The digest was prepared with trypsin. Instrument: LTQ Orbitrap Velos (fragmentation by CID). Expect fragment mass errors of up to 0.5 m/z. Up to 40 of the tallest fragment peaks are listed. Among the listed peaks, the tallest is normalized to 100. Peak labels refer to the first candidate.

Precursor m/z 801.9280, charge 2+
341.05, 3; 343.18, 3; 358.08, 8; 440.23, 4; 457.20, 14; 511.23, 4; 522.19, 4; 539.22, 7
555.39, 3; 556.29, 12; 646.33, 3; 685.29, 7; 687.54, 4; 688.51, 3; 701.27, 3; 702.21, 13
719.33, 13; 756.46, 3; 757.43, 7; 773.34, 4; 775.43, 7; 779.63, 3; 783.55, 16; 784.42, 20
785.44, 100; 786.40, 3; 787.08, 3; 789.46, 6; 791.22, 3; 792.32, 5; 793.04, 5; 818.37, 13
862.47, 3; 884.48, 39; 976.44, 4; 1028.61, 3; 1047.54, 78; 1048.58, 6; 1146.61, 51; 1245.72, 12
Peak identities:
785.44 y7
884.48 y8 +V
1047.54 y9 +Y
1146.61 y10 +V
1245.72 y11 +V
358.08 b3 +NNE
457.20 b4 +V
556.29 b5 +V
719.33 b6 +Y
818.37 b7 +V
1028.61 b9 +PL
341.05 b3-NH3
440.23 b4-NH3
539.22 b5-NH3
701.27 b6-H2O
702.21 b6-NH3
793.04 precursor-H2O(2+)
786.40 y7 iso1
1048.58 y9 iso1
Peptide candidates: {"NNEVVYVPLSEAIR": 0.99}
PTMs: none
Bond coverage: 6 of 13
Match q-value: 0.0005
Neutral mass: 1601.841 Da